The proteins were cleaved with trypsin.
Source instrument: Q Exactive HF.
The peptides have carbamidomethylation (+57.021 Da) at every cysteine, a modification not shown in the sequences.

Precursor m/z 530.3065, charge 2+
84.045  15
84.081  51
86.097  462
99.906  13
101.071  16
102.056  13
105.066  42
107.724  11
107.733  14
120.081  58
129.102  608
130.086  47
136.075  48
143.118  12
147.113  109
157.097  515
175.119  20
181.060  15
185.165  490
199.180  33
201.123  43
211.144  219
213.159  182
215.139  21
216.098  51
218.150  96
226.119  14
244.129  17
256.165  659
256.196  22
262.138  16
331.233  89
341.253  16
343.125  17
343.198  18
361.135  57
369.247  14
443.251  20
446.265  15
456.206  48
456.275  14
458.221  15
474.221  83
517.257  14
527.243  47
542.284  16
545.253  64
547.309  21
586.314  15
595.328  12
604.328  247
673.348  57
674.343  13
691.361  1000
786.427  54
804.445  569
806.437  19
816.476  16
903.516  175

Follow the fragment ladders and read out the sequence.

The neutral mass is 1058.598 Da for the 2+ precursor at m/z 530.3065.

In the y series, reading runs from the C-terminus and begins at water plus a proton (19.018):
y1 147.113: +128.095 = K
y2 218.150: +71.037 = A
y3 331.233: +113.083 = L/I
y4 446.265: +115.032 = D
y5 547.309: +101.044 = T
y6 604.328: +57.019 = G
y7 691.361: +87.033 = S
y8 804.445: +113.084 = L/I
y9 903.516: +99.071 = V
Gap between the last y ion and the whole peptide (MH+): 156.09 = a gap that fits R, or G + V (order open)

The b ladder begins at 1.007 (a proton) and is read from the N-terminus:
b? 157.097: +156.090 = a gap that fits R, or G + V (order open)
b? 256.165: +99.068 = V
b? 369.247: +113.082 = L/I

Reading, N- to C-terminus: <gap 156.090>VLSGTDLAK (unresolved stretches are given as masses). Leu and Ile weigh the same, so both are written L.

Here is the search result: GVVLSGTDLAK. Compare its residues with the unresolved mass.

156.090 Da is GV, whose residues add up to 156.090.
The peptide's calculated mass is 1058.597 Da.

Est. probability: 0.99
Annotated peaks: 84.081 imm(K-NH3), 86.097 imm(L/I), 129.102 a_2, 130.086 y_1-NH3, 147.113 y_1, 157.097 b_2, 185.165 int(VL-CO), 201.123 y_2-NH3, 213.159 int(VL), 218.150 y_2, 256.165 b_3, 331.233 y_3, 341.253 a_4, 361.135 int(SGTD), 369.247 b_4, 443.251 y_9-H2O^2+, 446.265 y_4, 547.309 y_5, 586.314 y_6-H2O, 604.328 y_6, 673.348 y_7-H2O, 691.361 y_7, 786.427 y_8-H2O, 804.445 y_8, 903.516 y_9